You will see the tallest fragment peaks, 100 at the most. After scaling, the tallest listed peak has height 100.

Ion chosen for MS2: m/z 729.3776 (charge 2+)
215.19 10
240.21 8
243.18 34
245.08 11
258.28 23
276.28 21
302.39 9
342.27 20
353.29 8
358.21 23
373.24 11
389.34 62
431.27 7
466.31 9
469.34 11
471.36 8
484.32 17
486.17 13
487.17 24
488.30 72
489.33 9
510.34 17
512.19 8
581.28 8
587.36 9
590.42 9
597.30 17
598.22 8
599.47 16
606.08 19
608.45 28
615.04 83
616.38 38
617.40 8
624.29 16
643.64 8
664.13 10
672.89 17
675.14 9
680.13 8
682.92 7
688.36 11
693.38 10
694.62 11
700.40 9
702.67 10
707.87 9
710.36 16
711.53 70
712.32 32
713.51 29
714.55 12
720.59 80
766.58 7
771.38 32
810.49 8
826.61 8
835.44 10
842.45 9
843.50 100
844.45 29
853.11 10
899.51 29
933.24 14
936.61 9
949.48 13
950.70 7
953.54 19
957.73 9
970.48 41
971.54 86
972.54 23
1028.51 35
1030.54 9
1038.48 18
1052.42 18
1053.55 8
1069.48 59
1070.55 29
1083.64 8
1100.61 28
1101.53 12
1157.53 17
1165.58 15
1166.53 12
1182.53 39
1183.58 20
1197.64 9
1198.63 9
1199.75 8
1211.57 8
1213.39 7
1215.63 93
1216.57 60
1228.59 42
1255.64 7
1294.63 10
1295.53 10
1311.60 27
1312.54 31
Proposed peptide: IEDEQINQVIEK, 0.99
Mods: none; Chemical formula: C62H104N16O24; Monoisotopic mass: 1456.7409 Da; Intensity explained: 56%; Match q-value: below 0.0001; Order not fixed by the main ion series: I6-N7
Peak labels: 215.19 is a2, 243.18 is b2, 276.28 is y2, 358.21 is b3, 389.34 is y3, 487.17 is b4, 488.30 is y4, 489.33 is y4 isotope, 587.36 is a5, 597.30 is b5-H2O, 608.45 is y10++, 616.38 is y5, 617.40 is y5 isotope, 672.89 is y11++, 700.40 is a6, 710.36 is b6-H2O, 720.59 is p-H2O++, 826.61 is y7-NH3, 842.45 is b7, 843.50 is y7, 844.45 is y7 isotope, 970.48 is b8, 971.54 is y8, 972.54 is y8 isotope, 1069.48 is b9, 1070.55 is b9 isotope, 1083.64 is y9-NH3, 1100.61 is y9, 1101.53 is y9 isotope, 1165.58 is b10-NH3, 1166.53 is b10-NH3 isotope, 1182.53 is b10, 1183.58 is b10 isotope, 1197.64 is y10-H2O, 1198.63 is y10-NH3, 1199.75 is y10-NH3 isotope, 1215.63 is y10, 1216.57 is y10 isotope, 1294.63 is b11-NH3, 1311.60 is b11

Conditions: Organisms in this study: Bathymodiolus thermophilus and Bathymodiolus azoricus. Recorded for this sample: material: gill tissue. The protease here was trypsin. Low-resolution MS/MS; allow 0.5 m/z on fragment masses.